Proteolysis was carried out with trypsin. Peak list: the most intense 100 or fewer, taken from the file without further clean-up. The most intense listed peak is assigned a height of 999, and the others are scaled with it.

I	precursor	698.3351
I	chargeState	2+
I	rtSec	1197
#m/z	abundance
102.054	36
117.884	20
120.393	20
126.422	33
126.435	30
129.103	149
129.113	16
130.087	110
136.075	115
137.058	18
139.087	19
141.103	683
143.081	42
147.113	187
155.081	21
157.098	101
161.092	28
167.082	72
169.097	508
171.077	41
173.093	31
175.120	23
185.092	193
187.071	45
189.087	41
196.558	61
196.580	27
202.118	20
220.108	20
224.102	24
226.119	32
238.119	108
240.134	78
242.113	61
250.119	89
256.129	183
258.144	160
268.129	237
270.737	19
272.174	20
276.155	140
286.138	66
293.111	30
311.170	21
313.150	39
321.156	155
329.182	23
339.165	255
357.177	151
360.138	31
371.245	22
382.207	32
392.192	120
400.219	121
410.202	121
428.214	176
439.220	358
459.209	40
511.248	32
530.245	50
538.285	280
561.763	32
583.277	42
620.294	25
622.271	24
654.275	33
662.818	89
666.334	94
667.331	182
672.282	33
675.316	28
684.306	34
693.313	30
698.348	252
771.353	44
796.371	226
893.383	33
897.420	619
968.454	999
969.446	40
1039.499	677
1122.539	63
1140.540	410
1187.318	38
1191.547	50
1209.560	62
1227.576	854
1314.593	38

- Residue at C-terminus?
  The residue is lysine (K).

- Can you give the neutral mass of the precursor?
  (m/z − 1.00728) × 2 = 1394.656 Da.

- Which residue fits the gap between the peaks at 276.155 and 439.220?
  The residue mass of tyrosine (Y) is 163.063, which matches the gap of 163.065.

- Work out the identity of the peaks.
  102.054 imm. E, 129.103 y(1)-H2O+, 130.087 y(1)-NH3+, 136.075 imm. Y, 141.103 a(2)+, 143.081 AA internal, 147.113 y(1)+, 155.081 TA-H2O internal, 157.098 PS-CO internal, 161.092 ST-CO internal, 167.082 PS-H2O internal, 169.097 b(2)+, 171.077 ST-H2O internal, 173.093 TA internal, 185.092 PS internal, 189.087 ST internal, 238.119 b(3)-H2O+, 256.129 b(3)+, 258.144 y(2)-H2O+, 268.129 PST-H2O internal, 276.155 y(2)+, 286.138 PST internal, 293.111 YE internal, 329.182 a(4)+, 339.165 b(4)-H2O+, 357.177 b(4)+, 360.138 TEE internal, 400.219 a(5)+, 410.202 b(5)-H2O+, 428.214 b(5)+, 439.220 y(3)+, 459.209 TEEV internal, 511.248 y(9)-H2O++, 538.285 y(4)+, 561.763 y(10)-H2O++, 662.818 y(12)++, 667.331 y(5)+, 796.371 y(6)+, 897.420 y(7)+, 968.454 y(8)+, 1039.499 y(9)+, 1122.539 y(10)-H2O+, 1140.540 y(10)+, 1209.560 y(11)-H2O+, 1227.576 y(11)+

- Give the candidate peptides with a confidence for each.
  * APSTAATEEVYEK, 0.99